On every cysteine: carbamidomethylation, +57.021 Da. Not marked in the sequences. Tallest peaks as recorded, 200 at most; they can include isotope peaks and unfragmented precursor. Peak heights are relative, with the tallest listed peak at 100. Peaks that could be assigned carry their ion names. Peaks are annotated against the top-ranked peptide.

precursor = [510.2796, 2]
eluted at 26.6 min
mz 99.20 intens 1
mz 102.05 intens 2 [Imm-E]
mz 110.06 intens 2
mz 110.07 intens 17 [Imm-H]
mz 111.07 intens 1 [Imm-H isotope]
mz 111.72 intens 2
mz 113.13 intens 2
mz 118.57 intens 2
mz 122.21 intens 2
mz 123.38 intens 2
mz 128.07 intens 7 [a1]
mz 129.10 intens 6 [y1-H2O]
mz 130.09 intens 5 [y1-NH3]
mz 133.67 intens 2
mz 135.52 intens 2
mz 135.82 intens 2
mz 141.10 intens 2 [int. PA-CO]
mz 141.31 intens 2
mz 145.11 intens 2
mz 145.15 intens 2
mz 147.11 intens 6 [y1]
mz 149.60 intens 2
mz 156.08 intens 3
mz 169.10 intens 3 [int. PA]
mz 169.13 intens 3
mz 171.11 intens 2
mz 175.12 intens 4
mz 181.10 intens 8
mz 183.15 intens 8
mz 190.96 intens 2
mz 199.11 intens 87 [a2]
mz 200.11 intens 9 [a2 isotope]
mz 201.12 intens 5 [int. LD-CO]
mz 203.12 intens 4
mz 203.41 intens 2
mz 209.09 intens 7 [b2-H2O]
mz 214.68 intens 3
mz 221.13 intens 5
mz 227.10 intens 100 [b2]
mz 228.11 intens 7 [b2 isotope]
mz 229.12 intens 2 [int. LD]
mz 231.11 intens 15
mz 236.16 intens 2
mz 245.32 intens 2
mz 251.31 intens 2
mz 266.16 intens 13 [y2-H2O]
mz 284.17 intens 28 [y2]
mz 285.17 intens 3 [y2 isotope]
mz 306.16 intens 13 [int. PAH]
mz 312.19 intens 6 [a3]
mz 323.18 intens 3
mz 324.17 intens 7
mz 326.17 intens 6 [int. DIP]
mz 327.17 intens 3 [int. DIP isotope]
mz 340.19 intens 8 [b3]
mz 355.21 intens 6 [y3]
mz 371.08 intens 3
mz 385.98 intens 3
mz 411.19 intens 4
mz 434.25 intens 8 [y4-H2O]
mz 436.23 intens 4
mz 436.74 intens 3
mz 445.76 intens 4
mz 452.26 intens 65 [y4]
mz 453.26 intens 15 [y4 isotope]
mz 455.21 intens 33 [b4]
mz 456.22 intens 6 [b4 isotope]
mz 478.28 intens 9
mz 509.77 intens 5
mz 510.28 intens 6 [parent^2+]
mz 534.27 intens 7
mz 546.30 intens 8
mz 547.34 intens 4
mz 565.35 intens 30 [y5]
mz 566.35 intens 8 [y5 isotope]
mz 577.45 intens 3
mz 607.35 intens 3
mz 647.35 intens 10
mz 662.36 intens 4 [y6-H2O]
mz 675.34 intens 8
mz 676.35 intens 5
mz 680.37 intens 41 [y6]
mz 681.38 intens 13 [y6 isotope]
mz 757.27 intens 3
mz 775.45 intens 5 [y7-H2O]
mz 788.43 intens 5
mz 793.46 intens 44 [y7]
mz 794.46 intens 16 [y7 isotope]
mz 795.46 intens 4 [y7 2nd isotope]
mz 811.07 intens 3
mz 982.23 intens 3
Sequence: (+26)-EALDIPAHK
Estimated confidence: 85%
Modifications: an acetaldehyde adduct on the N-terminus; Precursor error: -0.1 ppm; Backbone bonds with an ion: 7 of 8; Precursor neutral mass: 1018.545 Da; Stretches of unproven order: E1-A2

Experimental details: The sample comes from Flavobacterium johnsoniae UW101. Conditions of this sample: strain: UW101; extract: SDS-PAGE gel bands, trypsin digest. Enzymatic digestion was performed using trypsin. The data come from Orbitrap Fusion Lumos.